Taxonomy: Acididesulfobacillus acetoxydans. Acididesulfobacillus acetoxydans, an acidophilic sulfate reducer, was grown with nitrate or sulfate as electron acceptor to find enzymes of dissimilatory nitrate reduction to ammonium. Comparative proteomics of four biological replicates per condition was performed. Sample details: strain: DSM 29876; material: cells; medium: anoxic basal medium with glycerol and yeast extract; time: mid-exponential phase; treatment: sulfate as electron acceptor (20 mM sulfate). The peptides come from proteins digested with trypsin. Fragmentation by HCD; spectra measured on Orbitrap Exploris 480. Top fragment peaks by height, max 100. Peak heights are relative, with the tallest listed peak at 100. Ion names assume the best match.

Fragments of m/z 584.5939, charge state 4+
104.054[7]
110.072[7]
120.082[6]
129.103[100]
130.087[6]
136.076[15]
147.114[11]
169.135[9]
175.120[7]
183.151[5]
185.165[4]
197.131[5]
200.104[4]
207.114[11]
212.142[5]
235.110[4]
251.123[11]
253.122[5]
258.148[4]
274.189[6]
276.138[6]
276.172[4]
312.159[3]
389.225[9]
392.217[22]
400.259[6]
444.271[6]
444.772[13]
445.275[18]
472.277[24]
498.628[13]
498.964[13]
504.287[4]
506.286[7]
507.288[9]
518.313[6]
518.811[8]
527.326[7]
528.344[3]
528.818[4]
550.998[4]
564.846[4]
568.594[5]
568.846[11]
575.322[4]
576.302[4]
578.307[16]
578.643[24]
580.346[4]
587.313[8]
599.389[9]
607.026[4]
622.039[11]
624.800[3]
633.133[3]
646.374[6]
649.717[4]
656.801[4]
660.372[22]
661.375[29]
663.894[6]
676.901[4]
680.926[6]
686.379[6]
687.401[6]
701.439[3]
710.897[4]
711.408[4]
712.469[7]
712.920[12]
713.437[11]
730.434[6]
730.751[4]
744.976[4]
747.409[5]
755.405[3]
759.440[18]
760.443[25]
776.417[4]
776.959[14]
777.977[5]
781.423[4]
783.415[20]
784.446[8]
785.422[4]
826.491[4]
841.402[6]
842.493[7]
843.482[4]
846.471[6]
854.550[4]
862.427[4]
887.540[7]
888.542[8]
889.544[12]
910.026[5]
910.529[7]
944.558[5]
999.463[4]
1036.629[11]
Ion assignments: 147.114 (y1), 472.277 (y4), 587.313 (y5), 686.379 (y6), 783.415 (y7), 392.217 (y7++), 498.628 (y13+++), 910.026 (y16++), 607.026 (y16+++), 649.717 (y17+++), 276.138 (b2), 389.225 (b3), 842.493 (b7), 712.920 (b12++), 776.959 (b13++), 518.313 (b13+++), 622.039 (b16+++), 687.401 (b18+++), 129.103 (y1-H2O), 130.087 (y1-NH3), 258.148 (y2-H2O), 680.926 (y12-H2O++), 568.594 (parent-CH4SO++++), 104.054 (M immonium), 498.964 (y13+++ iso1), 568.846 (parent-CH4SO++++ iso1), 910.529 (y16++ iso1)
Likeliest peptide: M[+15.9949]KIKPLDDRVLVKPVDPVEK
Estimated confidence: high
Alternative assignments: none
Modified residues: oxidation on M1
Molecular formula: C105H183N27O30S
Calculated monoisotopic mass: 2334.3345 Da
Precursor error: +5.1 ppm
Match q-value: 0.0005
Observed mass: 2334.346 Da
Order not fixed by the main ion series: M1-K2, P5-D7, D8-V12, P17-V18